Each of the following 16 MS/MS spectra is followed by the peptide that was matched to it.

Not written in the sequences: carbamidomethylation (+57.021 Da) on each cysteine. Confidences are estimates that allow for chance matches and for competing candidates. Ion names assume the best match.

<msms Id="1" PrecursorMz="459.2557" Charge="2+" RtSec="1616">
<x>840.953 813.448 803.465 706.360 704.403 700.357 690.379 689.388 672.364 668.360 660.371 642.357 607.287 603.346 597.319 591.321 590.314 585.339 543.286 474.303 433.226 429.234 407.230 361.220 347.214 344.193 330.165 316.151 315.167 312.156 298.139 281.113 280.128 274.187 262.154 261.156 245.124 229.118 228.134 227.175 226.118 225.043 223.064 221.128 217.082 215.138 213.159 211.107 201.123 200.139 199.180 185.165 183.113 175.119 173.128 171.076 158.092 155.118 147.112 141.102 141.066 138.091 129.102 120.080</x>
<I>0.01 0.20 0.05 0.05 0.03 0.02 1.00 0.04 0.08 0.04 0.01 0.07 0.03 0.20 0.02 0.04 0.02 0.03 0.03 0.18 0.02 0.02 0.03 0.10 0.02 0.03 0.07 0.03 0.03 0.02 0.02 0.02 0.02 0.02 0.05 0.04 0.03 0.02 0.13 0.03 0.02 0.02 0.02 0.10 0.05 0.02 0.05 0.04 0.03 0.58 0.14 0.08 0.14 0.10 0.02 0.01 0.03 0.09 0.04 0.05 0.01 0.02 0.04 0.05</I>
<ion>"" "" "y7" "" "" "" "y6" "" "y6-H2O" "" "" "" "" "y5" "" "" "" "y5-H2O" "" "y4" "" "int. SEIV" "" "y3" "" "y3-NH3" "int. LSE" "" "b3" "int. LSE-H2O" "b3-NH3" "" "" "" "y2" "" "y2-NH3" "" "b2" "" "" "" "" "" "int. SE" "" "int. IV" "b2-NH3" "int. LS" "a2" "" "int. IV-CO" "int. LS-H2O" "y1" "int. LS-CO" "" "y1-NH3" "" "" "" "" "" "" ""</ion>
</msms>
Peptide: NLSEIVSR - 0.99
Modifications: none
Bond coverage: 7 of 7

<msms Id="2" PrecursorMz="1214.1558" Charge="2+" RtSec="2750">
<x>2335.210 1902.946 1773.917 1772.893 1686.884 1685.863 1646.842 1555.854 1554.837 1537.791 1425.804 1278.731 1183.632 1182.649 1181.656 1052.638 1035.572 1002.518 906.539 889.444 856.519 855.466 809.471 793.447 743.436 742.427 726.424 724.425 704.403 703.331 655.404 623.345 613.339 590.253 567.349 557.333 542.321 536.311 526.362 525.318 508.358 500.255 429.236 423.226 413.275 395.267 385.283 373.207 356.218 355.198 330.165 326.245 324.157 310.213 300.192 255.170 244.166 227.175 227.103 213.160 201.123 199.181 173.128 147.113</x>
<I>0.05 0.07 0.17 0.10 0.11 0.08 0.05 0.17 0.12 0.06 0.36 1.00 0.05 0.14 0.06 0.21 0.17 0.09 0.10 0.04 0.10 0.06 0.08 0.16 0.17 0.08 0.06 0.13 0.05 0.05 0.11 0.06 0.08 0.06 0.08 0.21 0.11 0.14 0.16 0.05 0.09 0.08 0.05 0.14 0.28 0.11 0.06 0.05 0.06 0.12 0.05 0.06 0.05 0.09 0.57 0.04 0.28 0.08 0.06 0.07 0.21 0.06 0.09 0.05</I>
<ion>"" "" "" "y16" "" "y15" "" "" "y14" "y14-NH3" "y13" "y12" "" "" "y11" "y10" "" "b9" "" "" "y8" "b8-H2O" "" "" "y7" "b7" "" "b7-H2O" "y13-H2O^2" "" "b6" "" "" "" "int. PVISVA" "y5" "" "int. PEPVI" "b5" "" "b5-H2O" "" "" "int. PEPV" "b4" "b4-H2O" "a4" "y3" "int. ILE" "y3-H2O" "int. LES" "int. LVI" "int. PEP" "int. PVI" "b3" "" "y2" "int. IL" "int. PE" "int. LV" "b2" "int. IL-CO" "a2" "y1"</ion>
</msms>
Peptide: SLVILESMEFPEPVISVAIEPK - 0.99
Modifications: none
Bond coverage: 17 of 21

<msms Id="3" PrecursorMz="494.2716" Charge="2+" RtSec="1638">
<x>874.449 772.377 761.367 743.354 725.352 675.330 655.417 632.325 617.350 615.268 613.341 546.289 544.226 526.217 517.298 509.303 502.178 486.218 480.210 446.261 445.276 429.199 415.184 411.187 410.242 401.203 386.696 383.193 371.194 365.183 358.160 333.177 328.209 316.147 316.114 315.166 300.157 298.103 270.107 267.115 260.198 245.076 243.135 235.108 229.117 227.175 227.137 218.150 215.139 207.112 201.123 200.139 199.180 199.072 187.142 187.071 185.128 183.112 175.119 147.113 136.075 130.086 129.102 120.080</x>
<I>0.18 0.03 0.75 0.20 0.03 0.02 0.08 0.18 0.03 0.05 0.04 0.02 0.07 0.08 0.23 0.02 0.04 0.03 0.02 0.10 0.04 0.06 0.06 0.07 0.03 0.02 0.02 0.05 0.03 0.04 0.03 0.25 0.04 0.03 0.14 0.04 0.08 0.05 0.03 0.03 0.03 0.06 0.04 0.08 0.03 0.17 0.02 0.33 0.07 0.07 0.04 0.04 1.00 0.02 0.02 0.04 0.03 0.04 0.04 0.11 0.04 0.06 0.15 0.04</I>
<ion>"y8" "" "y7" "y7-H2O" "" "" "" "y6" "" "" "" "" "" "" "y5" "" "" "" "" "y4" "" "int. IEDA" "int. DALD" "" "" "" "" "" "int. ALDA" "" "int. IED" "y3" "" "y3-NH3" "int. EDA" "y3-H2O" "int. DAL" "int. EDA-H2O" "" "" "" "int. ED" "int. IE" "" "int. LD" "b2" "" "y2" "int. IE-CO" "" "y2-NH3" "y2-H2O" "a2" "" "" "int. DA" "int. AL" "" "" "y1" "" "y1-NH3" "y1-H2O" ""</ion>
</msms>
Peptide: LIEDALDAK - 0.99
Modifications: none
Bond coverage: 8 of 8

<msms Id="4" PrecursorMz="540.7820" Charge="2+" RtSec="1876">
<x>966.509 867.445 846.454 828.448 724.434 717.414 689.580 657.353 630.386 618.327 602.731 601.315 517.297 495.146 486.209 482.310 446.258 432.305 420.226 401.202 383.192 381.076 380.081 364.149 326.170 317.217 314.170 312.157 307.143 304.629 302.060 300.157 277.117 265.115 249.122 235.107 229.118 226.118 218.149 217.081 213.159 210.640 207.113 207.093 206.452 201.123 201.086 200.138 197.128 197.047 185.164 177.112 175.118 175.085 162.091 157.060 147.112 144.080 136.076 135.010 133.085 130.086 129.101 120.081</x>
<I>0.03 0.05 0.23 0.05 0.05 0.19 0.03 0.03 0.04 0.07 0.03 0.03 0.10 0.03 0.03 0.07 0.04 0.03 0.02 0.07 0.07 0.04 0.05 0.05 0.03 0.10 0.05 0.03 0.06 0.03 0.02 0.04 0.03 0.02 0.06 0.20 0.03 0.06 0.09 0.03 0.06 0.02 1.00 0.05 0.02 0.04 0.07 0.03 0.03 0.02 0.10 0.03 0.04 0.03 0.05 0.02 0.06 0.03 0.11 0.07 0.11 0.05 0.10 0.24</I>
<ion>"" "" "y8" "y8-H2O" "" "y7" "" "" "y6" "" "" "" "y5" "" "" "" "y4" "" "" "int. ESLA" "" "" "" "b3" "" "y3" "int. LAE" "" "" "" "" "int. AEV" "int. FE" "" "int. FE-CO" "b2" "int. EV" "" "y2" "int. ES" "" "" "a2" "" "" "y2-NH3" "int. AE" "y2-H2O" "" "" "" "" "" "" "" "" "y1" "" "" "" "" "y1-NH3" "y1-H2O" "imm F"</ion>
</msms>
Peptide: SFESLAEVAK - 0.99
Modifications: none
Bond coverage: 8 of 9

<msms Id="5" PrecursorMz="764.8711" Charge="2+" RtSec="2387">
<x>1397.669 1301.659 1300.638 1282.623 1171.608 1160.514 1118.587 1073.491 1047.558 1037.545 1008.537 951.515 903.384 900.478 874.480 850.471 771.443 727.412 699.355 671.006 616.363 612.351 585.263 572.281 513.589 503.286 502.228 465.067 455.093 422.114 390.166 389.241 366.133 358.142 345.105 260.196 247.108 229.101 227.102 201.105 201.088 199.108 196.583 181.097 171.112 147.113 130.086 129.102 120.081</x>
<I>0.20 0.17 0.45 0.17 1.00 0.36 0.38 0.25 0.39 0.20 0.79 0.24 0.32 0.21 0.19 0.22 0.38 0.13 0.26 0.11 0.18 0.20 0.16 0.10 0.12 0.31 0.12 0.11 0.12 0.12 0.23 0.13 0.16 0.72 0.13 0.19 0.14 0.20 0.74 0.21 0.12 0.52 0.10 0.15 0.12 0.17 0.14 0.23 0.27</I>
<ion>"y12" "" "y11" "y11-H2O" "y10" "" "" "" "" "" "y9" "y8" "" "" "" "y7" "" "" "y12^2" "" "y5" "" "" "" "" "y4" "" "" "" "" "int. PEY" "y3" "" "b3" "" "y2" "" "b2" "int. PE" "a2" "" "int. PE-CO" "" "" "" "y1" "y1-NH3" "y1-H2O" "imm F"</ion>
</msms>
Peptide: MPEYGTSFLNELK - 0.99
Modifications: none
Bond coverage: 11 of 12

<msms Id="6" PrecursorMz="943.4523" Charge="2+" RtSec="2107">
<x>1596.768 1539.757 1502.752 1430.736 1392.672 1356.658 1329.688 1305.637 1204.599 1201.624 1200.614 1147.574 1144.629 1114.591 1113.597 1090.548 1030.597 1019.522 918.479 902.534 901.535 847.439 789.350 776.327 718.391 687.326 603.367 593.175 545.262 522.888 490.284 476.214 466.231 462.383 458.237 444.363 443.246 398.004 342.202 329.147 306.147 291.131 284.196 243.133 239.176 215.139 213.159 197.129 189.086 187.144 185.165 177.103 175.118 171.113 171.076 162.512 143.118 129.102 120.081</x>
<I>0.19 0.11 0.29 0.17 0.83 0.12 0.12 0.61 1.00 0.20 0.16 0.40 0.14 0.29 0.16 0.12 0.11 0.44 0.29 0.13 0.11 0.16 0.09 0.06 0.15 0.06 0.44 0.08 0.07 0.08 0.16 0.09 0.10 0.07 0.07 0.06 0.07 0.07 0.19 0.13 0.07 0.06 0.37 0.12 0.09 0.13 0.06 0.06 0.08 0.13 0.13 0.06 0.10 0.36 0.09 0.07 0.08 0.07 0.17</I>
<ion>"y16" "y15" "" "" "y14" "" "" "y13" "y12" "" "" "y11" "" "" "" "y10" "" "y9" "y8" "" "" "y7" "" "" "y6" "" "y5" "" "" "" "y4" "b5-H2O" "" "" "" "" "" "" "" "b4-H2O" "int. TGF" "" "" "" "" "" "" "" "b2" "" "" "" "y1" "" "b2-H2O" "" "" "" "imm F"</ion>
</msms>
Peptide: TSTGFSTGGATAEDIALMR - 0.99
Modifications: none
Bond coverage: 15 of 18

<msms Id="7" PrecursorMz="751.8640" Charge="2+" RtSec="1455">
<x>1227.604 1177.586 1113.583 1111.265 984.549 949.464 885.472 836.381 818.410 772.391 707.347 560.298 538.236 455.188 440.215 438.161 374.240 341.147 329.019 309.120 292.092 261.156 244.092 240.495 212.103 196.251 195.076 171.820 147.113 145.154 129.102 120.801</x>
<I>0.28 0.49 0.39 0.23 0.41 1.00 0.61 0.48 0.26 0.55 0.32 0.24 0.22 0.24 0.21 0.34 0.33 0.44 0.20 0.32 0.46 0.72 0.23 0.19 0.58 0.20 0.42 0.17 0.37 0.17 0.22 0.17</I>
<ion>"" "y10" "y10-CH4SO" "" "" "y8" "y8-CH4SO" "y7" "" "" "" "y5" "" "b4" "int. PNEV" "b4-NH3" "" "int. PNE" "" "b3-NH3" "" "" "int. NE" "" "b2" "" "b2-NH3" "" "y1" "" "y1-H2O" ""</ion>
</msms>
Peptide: NPNEVLEM(ox)GQEVK - 0.99
Modifications: oxidation on M8
Bond coverage: 7 of 12

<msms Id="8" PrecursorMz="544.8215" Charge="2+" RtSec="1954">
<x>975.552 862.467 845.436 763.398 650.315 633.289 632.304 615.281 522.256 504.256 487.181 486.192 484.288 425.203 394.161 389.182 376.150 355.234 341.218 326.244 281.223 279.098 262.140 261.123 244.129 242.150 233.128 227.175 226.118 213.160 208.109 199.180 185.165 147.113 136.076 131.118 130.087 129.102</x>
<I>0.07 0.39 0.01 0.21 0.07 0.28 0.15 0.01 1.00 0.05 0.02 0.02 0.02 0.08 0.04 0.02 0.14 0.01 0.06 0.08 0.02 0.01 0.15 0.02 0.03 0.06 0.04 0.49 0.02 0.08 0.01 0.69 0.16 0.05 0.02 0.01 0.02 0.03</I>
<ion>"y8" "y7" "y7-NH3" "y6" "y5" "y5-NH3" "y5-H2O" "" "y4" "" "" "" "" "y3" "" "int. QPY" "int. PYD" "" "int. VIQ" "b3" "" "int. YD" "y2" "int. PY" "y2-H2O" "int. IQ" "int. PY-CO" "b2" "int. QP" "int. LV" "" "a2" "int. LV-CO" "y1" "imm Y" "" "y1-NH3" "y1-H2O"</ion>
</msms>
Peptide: LLVIQPYDK - 0.99
Modifications: none
Bond coverage: 8 of 8

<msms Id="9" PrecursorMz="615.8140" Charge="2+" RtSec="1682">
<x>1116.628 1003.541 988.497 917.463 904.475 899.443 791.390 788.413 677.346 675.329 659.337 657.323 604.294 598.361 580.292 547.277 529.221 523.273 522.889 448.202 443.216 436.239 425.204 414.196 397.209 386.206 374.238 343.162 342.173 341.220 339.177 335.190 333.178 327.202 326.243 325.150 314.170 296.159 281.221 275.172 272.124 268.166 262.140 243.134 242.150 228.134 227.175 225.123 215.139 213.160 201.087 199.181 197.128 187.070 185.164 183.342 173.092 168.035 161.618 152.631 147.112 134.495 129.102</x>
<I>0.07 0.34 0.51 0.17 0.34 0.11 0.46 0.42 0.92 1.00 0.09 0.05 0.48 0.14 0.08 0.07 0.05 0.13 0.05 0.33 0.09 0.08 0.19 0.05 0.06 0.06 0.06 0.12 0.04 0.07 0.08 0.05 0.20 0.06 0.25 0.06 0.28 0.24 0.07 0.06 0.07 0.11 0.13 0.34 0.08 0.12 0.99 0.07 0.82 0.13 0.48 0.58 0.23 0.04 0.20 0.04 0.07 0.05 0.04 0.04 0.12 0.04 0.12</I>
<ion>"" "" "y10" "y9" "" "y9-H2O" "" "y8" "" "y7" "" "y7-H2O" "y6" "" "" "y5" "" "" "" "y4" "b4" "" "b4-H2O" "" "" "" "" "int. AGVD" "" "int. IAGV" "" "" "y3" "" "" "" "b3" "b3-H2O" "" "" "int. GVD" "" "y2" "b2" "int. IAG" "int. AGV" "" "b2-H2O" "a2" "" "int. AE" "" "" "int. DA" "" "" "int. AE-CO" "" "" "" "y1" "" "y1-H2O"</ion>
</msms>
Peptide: ELAEIAGVDADK - 0.99
Modifications: none
Bond coverage: 10 of 11

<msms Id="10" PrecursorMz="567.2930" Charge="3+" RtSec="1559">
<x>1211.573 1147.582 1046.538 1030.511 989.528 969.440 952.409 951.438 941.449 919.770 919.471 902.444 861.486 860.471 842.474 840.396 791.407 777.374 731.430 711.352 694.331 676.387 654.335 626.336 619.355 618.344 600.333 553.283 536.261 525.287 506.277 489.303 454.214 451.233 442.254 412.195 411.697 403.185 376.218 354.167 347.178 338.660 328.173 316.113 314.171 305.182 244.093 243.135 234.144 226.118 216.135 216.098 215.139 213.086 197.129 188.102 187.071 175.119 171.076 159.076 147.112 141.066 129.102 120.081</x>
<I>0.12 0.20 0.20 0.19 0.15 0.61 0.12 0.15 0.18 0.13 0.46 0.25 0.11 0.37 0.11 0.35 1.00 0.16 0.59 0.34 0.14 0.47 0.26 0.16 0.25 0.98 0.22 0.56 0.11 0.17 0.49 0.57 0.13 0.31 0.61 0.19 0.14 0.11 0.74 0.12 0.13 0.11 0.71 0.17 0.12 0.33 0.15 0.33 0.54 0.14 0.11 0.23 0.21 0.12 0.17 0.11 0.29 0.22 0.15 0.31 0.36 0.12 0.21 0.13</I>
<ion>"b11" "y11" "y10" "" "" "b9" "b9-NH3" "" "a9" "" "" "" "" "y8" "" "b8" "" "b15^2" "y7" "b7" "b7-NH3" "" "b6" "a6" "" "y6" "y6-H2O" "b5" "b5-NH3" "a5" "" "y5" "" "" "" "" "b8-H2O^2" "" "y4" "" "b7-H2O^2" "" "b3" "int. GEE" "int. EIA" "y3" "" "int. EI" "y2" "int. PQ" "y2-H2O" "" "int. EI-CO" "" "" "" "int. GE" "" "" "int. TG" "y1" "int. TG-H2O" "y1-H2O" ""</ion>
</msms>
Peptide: GRNPQTGEEIEIAASK - 0.99
Modifications: none
Bond coverage: 12 of 15

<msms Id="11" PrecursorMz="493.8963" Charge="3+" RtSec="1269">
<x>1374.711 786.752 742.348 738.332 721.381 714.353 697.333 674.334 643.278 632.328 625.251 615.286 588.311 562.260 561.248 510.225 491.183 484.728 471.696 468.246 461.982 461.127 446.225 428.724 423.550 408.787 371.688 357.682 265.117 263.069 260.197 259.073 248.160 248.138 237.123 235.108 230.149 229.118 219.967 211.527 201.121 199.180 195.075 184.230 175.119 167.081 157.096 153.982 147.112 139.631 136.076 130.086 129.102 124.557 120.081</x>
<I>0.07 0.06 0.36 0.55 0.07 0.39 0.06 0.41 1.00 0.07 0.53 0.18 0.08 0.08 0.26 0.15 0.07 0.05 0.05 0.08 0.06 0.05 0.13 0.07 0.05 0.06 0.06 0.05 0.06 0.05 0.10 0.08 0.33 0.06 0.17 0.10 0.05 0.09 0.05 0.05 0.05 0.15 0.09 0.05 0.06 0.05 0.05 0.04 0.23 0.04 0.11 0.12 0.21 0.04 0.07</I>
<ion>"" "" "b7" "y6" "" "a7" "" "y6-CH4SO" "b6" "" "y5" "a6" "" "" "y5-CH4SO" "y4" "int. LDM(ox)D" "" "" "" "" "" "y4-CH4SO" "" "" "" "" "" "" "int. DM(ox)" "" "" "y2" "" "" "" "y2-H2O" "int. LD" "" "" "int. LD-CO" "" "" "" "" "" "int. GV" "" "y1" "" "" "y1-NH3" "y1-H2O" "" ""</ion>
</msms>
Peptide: ERENGGVLDM(ox)DTK - 0.99
Modifications: oxidation on M10
Bond coverage: 6 of 12

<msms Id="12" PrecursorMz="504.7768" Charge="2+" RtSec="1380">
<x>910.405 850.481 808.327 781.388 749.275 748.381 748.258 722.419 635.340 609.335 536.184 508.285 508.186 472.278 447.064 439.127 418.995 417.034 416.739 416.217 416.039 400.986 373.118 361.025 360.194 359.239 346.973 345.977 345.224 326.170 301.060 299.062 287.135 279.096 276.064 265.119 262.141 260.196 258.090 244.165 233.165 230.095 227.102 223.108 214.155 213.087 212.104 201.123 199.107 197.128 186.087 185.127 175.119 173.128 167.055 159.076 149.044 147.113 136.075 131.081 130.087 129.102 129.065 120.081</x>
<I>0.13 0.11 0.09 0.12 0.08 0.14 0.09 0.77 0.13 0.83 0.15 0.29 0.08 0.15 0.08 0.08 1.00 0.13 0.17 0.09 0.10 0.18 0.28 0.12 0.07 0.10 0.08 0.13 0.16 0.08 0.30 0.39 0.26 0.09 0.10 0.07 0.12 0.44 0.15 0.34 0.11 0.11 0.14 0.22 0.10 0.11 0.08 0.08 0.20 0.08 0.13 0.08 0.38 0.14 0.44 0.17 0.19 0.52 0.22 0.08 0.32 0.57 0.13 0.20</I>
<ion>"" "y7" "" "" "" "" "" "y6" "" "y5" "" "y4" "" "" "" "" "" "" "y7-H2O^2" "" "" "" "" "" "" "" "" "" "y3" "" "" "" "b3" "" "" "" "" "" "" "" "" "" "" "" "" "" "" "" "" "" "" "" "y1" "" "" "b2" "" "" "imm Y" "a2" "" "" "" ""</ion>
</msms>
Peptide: TGQITYAVR - 0.99
Modifications: none
Bond coverage: 6 of 8

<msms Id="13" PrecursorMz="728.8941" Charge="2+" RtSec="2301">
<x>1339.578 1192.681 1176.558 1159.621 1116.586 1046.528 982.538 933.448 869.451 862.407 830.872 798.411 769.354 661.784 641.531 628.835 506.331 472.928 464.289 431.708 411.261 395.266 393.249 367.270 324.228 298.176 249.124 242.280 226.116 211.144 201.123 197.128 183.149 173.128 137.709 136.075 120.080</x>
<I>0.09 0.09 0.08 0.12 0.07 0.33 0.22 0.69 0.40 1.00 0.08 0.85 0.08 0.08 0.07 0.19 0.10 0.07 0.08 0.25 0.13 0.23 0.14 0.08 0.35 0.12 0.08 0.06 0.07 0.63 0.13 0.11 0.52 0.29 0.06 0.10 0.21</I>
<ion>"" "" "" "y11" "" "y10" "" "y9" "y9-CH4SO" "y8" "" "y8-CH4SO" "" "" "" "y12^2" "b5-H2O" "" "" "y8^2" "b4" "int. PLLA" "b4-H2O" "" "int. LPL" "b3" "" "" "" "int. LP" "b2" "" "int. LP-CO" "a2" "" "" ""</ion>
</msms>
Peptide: SLPLLAPM(ox)SEVAGR - 0.90
Modifications: oxidation on M8
Bond coverage: 5 of 13

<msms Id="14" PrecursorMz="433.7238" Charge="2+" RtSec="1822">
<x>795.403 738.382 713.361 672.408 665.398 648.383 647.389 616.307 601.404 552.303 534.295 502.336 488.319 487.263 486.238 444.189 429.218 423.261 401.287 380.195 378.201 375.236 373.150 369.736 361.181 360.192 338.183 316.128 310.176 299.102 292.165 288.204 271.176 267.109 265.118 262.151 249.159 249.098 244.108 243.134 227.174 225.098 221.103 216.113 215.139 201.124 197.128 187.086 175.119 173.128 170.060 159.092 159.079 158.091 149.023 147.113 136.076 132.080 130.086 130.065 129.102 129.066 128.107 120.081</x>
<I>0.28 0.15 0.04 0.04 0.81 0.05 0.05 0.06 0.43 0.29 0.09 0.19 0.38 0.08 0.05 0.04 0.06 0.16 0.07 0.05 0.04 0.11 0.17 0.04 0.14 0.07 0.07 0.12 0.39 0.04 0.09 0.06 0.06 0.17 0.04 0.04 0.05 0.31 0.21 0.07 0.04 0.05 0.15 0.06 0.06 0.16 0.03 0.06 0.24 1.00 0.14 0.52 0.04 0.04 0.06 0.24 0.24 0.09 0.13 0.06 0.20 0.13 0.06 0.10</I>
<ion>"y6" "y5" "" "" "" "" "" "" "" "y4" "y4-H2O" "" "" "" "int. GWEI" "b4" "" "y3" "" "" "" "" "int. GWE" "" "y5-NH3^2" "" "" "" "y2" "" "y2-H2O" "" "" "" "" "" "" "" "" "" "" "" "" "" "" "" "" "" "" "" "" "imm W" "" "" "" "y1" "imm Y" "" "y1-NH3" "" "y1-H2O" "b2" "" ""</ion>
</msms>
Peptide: AGWEIYK - 0.99
Modifications: none
Bond coverage: 6 of 6

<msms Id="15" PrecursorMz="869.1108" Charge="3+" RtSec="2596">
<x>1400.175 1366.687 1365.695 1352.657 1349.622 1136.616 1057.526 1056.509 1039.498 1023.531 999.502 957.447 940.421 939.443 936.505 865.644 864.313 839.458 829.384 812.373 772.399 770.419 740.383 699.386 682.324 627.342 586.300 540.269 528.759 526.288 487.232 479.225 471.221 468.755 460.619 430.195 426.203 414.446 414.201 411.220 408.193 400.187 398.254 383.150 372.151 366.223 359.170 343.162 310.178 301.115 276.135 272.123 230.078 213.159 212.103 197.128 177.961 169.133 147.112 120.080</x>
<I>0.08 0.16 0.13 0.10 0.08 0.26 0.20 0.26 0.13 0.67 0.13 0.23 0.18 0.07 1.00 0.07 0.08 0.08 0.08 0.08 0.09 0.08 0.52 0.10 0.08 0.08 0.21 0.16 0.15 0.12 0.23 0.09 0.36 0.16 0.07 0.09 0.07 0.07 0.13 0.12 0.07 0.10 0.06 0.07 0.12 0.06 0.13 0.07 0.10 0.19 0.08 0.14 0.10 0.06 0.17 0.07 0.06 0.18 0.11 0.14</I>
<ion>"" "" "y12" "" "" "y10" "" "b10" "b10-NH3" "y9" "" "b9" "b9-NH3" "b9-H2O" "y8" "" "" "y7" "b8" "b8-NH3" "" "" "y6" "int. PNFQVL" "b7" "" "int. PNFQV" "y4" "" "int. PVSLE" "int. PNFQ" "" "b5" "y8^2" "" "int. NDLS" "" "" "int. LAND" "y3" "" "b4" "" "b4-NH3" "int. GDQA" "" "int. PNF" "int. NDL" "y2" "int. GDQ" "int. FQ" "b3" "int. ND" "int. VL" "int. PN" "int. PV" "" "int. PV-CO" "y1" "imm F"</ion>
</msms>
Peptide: VGDQAPNFQVLANDLSPVSLETYK - 0.99
Modifications: none
Bond coverage: 17 of 23

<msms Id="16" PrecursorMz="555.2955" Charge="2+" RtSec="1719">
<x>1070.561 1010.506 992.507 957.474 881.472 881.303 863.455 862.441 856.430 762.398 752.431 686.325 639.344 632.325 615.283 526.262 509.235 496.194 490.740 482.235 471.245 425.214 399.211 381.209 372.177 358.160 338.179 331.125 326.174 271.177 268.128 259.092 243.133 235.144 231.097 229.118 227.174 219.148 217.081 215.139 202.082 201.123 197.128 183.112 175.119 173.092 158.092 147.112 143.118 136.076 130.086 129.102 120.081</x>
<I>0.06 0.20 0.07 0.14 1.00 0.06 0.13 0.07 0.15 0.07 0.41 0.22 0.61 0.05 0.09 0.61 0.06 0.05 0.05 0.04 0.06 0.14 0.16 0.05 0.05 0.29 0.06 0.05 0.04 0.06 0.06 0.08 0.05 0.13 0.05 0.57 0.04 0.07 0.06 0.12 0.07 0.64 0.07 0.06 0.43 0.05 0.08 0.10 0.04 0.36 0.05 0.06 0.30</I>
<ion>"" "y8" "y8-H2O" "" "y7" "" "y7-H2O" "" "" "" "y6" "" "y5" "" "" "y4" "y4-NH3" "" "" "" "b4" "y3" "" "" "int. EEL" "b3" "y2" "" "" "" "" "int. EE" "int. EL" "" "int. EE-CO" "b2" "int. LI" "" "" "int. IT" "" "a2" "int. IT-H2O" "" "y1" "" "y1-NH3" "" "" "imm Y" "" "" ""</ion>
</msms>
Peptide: VEELITSYR - 0.99
Modifications: none
Bond coverage: 8 of 8

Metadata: Peptides were produced with trypsin as the protease. Fragmentation by HCD; spectra measured on Q Exactive HF.